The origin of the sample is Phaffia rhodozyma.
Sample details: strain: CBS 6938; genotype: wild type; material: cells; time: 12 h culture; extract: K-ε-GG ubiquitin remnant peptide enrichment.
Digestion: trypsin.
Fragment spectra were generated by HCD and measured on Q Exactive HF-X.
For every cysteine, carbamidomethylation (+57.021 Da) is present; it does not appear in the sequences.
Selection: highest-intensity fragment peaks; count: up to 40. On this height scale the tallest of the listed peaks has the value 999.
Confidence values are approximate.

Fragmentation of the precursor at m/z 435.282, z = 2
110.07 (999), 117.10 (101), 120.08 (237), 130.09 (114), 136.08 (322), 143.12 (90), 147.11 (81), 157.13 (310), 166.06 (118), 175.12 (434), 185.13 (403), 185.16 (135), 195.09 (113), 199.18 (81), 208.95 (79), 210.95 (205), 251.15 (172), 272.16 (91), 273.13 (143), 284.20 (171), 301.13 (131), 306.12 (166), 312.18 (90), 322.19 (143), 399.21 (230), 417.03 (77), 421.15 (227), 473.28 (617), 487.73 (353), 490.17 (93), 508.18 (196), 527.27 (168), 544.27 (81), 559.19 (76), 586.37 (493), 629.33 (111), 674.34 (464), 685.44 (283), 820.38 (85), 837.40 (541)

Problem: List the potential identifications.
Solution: ALVIGALGR
P(correct): 0.98

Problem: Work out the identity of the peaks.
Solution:
473.28  y5
586.37  y6
175.12  y1
185.13  b2
157.13  a2
685.44  y7
284.20  b3

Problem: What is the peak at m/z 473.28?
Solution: Ion: y5. m/z: 473.28. Corresponds to the last 5 residues (GALGR), charge 1+.

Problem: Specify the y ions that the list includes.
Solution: y1, y5, y6 and y7.

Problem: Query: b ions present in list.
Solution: b2 and b3.